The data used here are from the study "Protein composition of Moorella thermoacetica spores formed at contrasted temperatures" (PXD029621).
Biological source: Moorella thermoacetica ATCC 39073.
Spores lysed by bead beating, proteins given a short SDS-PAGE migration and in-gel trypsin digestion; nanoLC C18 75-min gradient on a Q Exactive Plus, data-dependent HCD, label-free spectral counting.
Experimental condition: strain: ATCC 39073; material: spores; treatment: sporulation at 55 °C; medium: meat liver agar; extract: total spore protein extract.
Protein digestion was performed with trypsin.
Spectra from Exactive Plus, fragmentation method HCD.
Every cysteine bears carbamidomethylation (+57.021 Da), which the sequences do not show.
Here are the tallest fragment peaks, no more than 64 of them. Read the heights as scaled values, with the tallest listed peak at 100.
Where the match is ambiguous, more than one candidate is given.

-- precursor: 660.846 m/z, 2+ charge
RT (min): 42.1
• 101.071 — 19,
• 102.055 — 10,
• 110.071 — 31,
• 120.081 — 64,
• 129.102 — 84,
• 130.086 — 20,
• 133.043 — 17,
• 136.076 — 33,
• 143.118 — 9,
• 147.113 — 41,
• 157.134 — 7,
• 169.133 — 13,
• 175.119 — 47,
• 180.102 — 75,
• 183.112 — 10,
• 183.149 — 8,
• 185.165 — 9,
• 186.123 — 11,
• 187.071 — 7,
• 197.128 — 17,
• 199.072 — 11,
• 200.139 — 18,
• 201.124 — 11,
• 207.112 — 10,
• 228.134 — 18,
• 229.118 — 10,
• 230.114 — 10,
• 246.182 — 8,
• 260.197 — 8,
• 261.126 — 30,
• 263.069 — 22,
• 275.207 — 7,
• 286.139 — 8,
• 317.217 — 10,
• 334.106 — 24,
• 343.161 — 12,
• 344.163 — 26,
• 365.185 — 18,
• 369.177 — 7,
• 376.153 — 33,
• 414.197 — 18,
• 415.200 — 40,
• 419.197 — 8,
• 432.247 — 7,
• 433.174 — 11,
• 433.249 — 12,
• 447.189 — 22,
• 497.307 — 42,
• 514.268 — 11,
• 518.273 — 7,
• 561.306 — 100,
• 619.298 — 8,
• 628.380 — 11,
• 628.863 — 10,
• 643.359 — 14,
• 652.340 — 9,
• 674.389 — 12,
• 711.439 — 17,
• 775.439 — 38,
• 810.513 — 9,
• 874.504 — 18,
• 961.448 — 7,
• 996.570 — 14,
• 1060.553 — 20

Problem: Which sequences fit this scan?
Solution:
1. IM[Oxidation]DAVTIPVM[Oxidation]AK (very high)

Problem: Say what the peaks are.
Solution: y1 at 147.113, y3 at 365.185, y5 at 561.306, y6 at 674.389, y7 at 775.439, y8 at 874.504, b2 at 261.126, b3 at 376.153, b4 at 447.189, y1-H2O at 129.102, y1-NH3 at 130.086, y2-H2O at 200.139, y2-NH3 at 201.124, y5-CH4SO at 497.307, y7-CH4SO at 711.439, y8-CH4SO at 810.513, y10-CH4SO at 996.570, b2-CH4SO at 197.128, a4 at 419.197, p-NH3^2+ at 652.340, int DAV at 286.139, int M[Oxidation]DA at 334.106, int PVM[Oxidation] at 344.163, int PVM[Oxidation]A at 415.200, int M[Oxidation]DAV at 433.174

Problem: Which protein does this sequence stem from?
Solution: Pyridoxal 5'-phosphate synthase subunit PdxS (pdxS, Q2RMJ0), residues 72 to 83; the same sequence is also encoded elsewhere (other genes: 1).

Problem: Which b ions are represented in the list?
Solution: b2, b3 and b4.

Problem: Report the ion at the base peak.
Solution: Identity of m/z 561.306: y5 - the last 5 residues (PVMAK), charge 1+.

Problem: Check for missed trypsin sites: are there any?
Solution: None were missed.